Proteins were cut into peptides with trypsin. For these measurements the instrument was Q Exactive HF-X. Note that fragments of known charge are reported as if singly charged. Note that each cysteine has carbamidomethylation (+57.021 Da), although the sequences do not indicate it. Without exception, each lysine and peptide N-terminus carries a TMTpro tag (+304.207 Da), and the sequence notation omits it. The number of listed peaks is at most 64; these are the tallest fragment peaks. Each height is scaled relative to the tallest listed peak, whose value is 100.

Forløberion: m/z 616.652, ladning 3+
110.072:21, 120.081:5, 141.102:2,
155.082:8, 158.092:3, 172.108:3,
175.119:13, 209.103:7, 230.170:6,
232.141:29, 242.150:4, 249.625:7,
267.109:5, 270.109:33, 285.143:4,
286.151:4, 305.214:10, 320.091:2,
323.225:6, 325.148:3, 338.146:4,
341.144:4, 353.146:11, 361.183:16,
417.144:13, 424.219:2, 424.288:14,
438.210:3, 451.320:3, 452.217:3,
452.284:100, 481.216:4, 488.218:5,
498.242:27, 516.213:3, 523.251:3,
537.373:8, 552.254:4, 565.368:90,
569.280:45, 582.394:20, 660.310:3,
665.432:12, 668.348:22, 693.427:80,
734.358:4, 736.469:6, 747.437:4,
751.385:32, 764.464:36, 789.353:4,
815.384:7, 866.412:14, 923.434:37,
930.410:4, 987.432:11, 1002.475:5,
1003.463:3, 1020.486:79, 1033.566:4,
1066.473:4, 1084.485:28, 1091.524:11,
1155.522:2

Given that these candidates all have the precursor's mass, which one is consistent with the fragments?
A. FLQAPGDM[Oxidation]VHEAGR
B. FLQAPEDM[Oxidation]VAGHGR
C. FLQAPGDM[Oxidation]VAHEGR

C fits best. A count of matched b and y ions gives 15 for A, 9 for B and 18 for C.

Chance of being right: 99%
Annotated peaks: 452.284 [b1]; 565.368 [b2]; 693.427 [b3]; 1020.486 [y10-CH4SO]; 569.280 [y5]; 923.434 [y9-CH4SO]; 764.464 [b4]; 270.109 [int PGD]; 751.385 [y7-CH4SO]; 232.141 [y2]; 1084.485 [y10]; 498.242 [y4]; 668.348 [y6]; 110.072 [H immonium]; 361.183 [y3]; 866.412 [y8-CH4SO]; 424.288 [a1]; 417.144 [int PGDM[Oxidation]]; 175.119 [y1]; 665.432 [a3]; 1091.524 [y11-CH4SO]; 987.432 [y9]; 305.214 [whole tag]; 155.082 [int PG]; 537.373 [a2]; 249.625 [y4^2]; 815.384 [y7]; 209.103 [int AH]; 736.469 [a4]; 267.109 [int HE]; 120.081 [F immonium]; 552.254 [y5-NH3]; 1066.473 [y10-H2O]; 481.216 [y4-NH3]; 242.150 [int LQ]; 341.144 [int APGD]; 285.143 [y5^2]; 747.437 [b4-NH3]; 1033.566 [b7]; 338.146 [int AHE]; 930.410 [y8]; 158.092 [y1-NH3]; 516.213 [int PGDM[Oxidation]V]; 320.091 [int GDM[Oxidation]]; 1155.522 [y11]